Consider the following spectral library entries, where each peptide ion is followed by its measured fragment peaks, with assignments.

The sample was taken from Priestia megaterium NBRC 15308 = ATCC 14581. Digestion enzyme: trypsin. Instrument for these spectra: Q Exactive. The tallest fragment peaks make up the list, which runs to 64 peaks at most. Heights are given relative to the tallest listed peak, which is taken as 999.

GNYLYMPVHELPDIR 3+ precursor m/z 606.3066
127.05 : 87
129.07 : 25
129.10 : 63
136.07 : 12
136.08 : 523 "imm(Y)"
147.11 : 15
155.05 : 78 "b2-NH3"
156.11 : 26
158.09 : 22 "y1-NH3"
169.13 : 59
172.07 : 184 "b2"
173.13 : 28
175.12 : 183 "y1"
191.12 : 28
199.11 : 28
199.18 : 36
201.12 : 77 "int. DI-CO"
219.11 : 68
221.08 : 12
227.10 : 35
229.12 : 13 "int. DI"
233.09 : 23
237.13 : 15 "int. VH"
239.09 : 26
249.10 : 22
249.16 : 134 "int. YL-CO"
267.11 : 91
271.18 : 24 "y2-NH3"
277.16 : 93 "int. YL"
288.20 : 999 "y2"
290.11 : 178
294.18 : 22
318.11 : 19 "b3-NH3"
328.17 : 18 "int. MPV"
331.21 : 50
334.19 : 31 "int. PVH"
335.13 : 85 "b3"
353.18 : 28
359.17 : 17
362.18 : 51 "int. HEL-H2O"
380.19 : 46 "int. HEL"
390.71 : 35
394.17 : 27
403.20 : 55
440.23 : 45 "y7^2"
440.74 : 50 "y7^2+i"
446.24 : 18
463.23 : 57 "int. PVHE"
500.28 : 34 "y4"
516.31 : 12
531.30 : 24
562.27 : 32
576.31 : 72 "int. PVHEL"
592.27 : 50
613.37 : 84 "y5"
640.32 : 23
696.86 : 26
722.35 : 24
742.41 : 119 "y6"
789.40 : 15
879.47 : 70 "y7"
919.43 : 15
1075.59 : 156 "y9"
1196.55 : 14
Reliability: 99%

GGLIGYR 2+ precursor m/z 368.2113
55.06 : 11
56.05 : 47
60.06 : 10
67.16 : 21
70.07 : 61
72.08 : 153
74.06 : 12
84.04 : 14
84.08 : 24
86.10 : 999 "imm(L/I)"
87.06 : 19 "a2"
101.02 : 14
103.05 : 13
104.05 : 57
112.09 : 12 "imm(R-NH3)"
120.08 : 189
129.10 : 27
130.09 : 10
136.08 : 102 "imm(Y)"
141.10 : 17
147.11 : 13
155.12 : 10
158.04 : 17
158.09 : 18 "y1-NH3"
175.12 : 70 "y1"
183.11 : 133
186.03 : 20
193.10 : 13
194.08 : 23
200.14 : 35 "a3"
211.11 : 105
228.13 : 140 "b3"
338.18 : 15 "y2"
395.20 : 88 "y3"
508.29 : 29 "y4"
588.28 : 24
605.30 : 17
Reliability: 90%

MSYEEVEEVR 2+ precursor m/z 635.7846
89.95 : 21
91.05 : 110
98.06 : 41
102.05 : 50 "imm(E)"
104.05 : 295 "imm(M)"
112.09 : 41 "imm(R-NH3)"
115.09 : 47
116.07 : 82
119.05 : 75
120.08 : 213
129.10 : 82
130.06 : 143
130.09 : 58
136.08 : 999 "imm(Y)"
143.08 : 24
146.06 : 328
147.11 : 23
158.09 : 65 "y1-NH3"
173.13 : 77
174.06 : 41
175.12 : 385 "y1"
183.11 : 61
187.11 : 31
191.08 : 230 "a2"
199.18 : 44
201.12 : 62
202.09 : 48
215.14 : 44
219.08 : 109 "b2"
223.11 : 206
224.81 : 24
233.09 : 39
235.14 : 53
241.08 : 23 "int. EE-H2O"
242.00 : 66
259.09 : 75 "int. EE"
265.12 : 131 "int. YE-CO"
267.15 : 25
274.19 : 262 "y2"
282.18 : 26
293.11 : 107 "int. YE"
340.15 : 26 "int. EEV-H2O"
347.94 : 22
358.16 : 43 "int. EEV"
364.13 : 141 "b3-H2O"
394.73 : 40
403.23 : 64 "y3"
406.29 : 23
422.15 : 27 "int. YEE"
516.76 : 44
532.27 : 91 "y4"
567.63 : 24
631.34 : 212 "y5"
742.37 : 66 "y6-H2O"
760.39 : 161 "y6"
871.41 : 64 "y7-H2O"
889.43 : 46 "y7"
890.42 : 48
Reliability: 99%